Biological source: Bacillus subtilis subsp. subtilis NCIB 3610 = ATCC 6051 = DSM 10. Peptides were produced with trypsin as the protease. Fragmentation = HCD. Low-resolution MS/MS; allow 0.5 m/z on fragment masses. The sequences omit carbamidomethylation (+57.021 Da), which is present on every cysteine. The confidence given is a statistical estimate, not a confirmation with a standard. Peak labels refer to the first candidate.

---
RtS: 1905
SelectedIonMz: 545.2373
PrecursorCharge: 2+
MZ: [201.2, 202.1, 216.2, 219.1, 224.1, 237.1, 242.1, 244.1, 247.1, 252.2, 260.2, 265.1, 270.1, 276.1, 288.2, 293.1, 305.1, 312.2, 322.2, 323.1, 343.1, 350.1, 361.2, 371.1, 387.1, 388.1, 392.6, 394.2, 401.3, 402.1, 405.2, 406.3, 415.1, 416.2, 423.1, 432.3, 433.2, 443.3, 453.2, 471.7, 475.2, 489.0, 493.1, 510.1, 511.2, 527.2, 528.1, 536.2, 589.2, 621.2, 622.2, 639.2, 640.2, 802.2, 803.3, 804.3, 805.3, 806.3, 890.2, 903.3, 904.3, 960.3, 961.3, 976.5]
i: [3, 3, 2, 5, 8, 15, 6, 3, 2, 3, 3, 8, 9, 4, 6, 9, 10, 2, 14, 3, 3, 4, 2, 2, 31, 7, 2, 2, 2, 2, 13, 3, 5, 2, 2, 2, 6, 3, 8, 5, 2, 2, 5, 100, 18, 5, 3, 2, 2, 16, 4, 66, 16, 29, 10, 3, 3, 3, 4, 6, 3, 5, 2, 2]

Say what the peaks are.
y2 +FR: 322.2
y3 +M: 453.2
y4 +G: 510.1
y5 +E: 639.2
y6 +Y: 802.2
y7 +T: 903.3
y8 +G: 960.3
b3 +EGT: 288.2
y2-NH3: 305.1
y4-NH3: 493.1
y5-H2O: 621.2
b3-H2O: 270.1
b4-H2O: 433.2
a3: 260.2
a4: 423.1
y4 isotope: 511.2
y5 isotope: 640.2
y6 isotope: 803.3
y7 isotope: 904.3
y8 isotope: 961.3

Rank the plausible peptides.
1. EGTYEGMFR, almost certain